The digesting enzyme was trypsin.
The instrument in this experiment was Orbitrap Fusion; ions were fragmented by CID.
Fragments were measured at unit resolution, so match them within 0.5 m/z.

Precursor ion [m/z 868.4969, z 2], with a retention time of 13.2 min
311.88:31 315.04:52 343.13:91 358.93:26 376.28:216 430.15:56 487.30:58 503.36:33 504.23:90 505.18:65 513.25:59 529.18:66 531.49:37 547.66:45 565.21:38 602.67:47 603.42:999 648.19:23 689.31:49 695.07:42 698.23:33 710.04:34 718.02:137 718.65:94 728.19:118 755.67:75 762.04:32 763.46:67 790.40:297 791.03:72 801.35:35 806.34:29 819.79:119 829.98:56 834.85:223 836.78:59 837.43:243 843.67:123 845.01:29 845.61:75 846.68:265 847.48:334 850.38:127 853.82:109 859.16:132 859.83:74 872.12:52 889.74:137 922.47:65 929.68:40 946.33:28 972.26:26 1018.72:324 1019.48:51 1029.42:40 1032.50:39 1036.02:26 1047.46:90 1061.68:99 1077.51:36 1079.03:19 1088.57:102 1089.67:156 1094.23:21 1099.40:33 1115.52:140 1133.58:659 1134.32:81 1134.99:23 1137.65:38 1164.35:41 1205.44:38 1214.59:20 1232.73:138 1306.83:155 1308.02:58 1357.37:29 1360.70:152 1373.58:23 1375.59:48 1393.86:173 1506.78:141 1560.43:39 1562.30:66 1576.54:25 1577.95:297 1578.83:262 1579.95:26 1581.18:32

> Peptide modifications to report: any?
The answer is yes: a TMT 6/10/11-plex tag on the N-terminus and a TMT 6/10/11-plex tag on K12.

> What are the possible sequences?
1. (tmt)-LSTGTTVEDVQK(tmt): firm

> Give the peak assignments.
{"b1": 343.13, "y1": 376.28, "b2": 430.15, "y2-NH3": 487.30, "a3": 503.36, "y2": 504.23, "b3-H2O": 513.25, "b3": 531.49, "y3": 603.42, "b5": 689.31, "y4": 718.65, "b6": 790.40, "y5": 847.48, "b7": 889.74, "b8": 1018.72, "y7": 1047.46, "b9-H2O": 1115.52, "b9": 1133.58, "b10-H2O": 1214.59, "b10": 1232.73, "y10": 1306.83, "y10 isotope": 1308.02, "b11": 1360.70, "y11": 1393.86}

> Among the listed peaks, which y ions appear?
y1, y2, y3, y4, y5, y7, y10 and y11.